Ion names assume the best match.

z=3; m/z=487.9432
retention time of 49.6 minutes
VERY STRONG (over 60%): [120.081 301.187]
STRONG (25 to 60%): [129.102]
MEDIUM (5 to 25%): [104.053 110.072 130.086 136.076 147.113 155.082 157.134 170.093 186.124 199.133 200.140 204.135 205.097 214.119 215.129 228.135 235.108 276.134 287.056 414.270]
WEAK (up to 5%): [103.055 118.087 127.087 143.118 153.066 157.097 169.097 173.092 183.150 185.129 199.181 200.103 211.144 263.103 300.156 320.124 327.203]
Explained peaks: 147.113 (y1 +K); 204.135 (y2 +G); 301.187 (y3 +P); 414.270 (y4 +L); 185.129 (b2 +LA); 300.156 (b3 +D); 129.102 (y1-H2O); 130.086 (y1-NH3); 186.124 (y2-H2O); 157.134 (a2); 127.087 (internal PG-CO); 155.082 (internal PG); 183.150 (internal LP-CO); 200.140 (internal NI-CO); 205.097 (internal FG); 211.144 (internal LP); 214.119 (internal VN); 228.135 (internal NI); 235.108 (internal DF-CO); 263.103 (internal DF); 276.134 (internal FGA); 320.124 (internal DFG); 327.203 (internal VNI); 120.081 (imm. F)
Putative peptide: LADFGAFVNILPGK
Reliability: fairly confident, 90%
Modified residues: none; Molecular formula: C70H108N16O18; Calculated monoisotopic mass: 1460.8028 Da; Precursor error: +3.4 ppm; Bond coverage: 6 of 13; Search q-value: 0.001; From protein: Polyribonucleotide nucleotidyltransferase (pnp, A0ABR9Z6Z0); Residues: 633-646; Species: Vibrio anguillarum

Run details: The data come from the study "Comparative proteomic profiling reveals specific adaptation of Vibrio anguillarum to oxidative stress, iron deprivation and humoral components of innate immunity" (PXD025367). Species sampled: Vibrio anguillarum. Cultures in LB with 2% salt (LBs20) at 25°C harvested at several OD600 values or grown in M9va with salmon serum; pellet and secretome separated, bead homogenization, TCA precipitation, trypsin digestion, nanoLC-MS/MS on Ultimate 3000 with Q Exactive. Proteins were digested with trypsin. Which instrument and fragmentation? Q Exactive and HCD.